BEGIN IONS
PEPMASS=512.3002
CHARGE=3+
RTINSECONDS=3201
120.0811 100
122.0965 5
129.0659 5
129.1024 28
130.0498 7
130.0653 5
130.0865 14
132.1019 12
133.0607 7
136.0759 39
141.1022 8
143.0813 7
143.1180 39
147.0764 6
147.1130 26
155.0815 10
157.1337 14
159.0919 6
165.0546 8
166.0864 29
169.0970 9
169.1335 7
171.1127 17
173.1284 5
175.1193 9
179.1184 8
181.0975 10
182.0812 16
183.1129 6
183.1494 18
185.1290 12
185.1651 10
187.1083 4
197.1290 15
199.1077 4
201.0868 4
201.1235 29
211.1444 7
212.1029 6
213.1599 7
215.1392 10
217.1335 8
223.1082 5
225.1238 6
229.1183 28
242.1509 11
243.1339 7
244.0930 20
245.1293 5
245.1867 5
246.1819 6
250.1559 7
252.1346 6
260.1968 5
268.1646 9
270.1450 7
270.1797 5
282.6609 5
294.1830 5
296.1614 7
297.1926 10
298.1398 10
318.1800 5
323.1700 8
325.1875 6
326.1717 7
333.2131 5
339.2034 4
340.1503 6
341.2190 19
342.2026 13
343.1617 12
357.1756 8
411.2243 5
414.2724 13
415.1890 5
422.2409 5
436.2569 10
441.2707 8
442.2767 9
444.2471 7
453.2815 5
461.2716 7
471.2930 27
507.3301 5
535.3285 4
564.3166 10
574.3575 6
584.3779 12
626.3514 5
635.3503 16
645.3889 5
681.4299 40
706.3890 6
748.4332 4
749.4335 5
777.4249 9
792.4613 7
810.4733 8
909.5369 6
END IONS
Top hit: GLVDQLVEPLGPGIK
Certainty: secure
Other candidates: none found
Mods: none; Error: +1.4 ppm; Intensity explained: 31%; From protein: Trifunctional enzyme subunit alpha, mitochondrial (Hadha, Q8BMS1); Location: 216-230; Precursor neutral mass: 1533.879 Da; Order taken from the database: G1-L2, D4-L6, P12-G13
Interpreted peaks: 681.4299 is y(7), 143.1180 is a(2), 129.1024 is y(1)-H2O, 471.2930 is y(5), 147.1130 is y(1), 341.2190 is y(7)^2+, 171.1127 is b(2), 130.0865 is y(1)-NH3, 414.2724 is y(4), 342.2026 is internal LVE, 343.1617 is internal VDQ, 584.3779 is y(6), 268.1646 is internal PLG, 810.4733 is y(8), 357.1756 is internal DQL, 326.1717 is internal VEP, 792.4613 is y(8)-H2O, 325.1875 is internal LGPG, 909.5369 is y(9), 212.1029 is internal GPG, 260.1968 is y(2), 626.3514 is b(6), 270.1797 is b(3), 422.2409 is internal PLGPG, 535.3285 is internal PLGPGI

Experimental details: The sample was prepared from Mus musculus. Sample details: material: kidney mitochondrial membranes; genotype: Ndufs4 knockout (-/-); health: Leigh syndrome model; time: age 4-5 weeks. The sample was digested using trypsin. Acquisition: HCD on Q Exactive HF.